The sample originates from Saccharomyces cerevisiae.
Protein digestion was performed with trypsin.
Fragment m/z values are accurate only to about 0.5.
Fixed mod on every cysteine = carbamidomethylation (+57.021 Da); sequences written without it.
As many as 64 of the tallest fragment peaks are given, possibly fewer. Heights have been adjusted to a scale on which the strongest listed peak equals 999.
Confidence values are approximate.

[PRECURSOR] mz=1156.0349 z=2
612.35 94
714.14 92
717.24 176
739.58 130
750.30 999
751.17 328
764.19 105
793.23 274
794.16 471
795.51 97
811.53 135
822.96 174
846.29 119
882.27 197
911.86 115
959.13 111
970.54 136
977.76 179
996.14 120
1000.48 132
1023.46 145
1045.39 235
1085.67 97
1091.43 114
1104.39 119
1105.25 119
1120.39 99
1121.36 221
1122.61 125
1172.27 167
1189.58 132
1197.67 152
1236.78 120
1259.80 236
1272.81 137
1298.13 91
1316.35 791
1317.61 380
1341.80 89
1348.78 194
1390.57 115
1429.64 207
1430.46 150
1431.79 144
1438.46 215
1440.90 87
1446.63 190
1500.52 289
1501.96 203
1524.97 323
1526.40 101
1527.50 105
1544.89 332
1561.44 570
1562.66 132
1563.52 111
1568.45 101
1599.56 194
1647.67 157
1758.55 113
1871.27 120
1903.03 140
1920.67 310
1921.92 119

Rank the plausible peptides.
NFGYDDVALGSSDGYPVYFPK, probability 99%

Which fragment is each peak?
750.30 y6 | 970.54 y8 | 1172.27 y10 | 1316.35 y12 | 1429.64 y13 | 1500.52 y14 | 1599.56 y15 | 882.27 b8 | 1561.44 b15 | 1920.67 b18 | 793.23 b7-H2O | 794.16 b7-NH3 | 1121.36 b11-H2O | 751.17 y6 13C | 1430.46 y13 13C